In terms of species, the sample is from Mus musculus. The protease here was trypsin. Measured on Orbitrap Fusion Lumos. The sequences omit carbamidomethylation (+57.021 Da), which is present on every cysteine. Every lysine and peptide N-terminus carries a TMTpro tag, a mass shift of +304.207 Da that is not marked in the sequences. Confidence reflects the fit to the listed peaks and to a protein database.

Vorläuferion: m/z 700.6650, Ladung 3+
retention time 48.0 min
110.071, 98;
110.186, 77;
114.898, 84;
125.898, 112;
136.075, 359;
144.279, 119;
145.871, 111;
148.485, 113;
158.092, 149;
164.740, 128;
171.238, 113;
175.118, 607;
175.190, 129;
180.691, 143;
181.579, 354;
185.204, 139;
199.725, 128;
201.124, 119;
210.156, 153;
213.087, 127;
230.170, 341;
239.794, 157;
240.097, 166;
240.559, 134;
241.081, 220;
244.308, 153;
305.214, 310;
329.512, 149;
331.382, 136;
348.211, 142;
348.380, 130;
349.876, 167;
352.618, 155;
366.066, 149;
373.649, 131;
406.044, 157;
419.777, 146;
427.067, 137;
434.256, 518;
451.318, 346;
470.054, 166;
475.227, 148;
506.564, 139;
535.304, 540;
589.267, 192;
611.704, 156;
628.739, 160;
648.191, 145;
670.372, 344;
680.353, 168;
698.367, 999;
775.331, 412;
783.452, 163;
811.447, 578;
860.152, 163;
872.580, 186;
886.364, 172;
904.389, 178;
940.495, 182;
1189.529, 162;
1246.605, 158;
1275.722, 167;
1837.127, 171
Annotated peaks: y_1+ at 175.118, y_4+ at 475.227, y_5+ at 589.267, y_7+ at 775.331, b_1+ at 434.256, b_2+ at 535.304, b_3+ at 698.367, b_4+ at 811.447, b_5+ at 940.495, y_1-NH3+ at 158.092, y_8-NH3+ at 886.364, b_3-H2O+ at 680.353, a_3+ at 670.372, a_4+ at 783.452, Y immonium at 136.075, tag ion at 305.214
Candidates, best first:
- ETYIEQEQGENANDR - very strong
Chemical formula: C80[13C]7H135N23[15N]2O35 | Calculated monoisotopic mass: 2098.9728 Da | Share of listed intensity explained: 44% | Bonds covered: 9 of 14 | Protein: Exosome complex exonuclease RRP44 (Dis3, Q9CSH3) | Residues: 130-144 | Taxon: Mus musculus | Observed mass: 2098.973 Da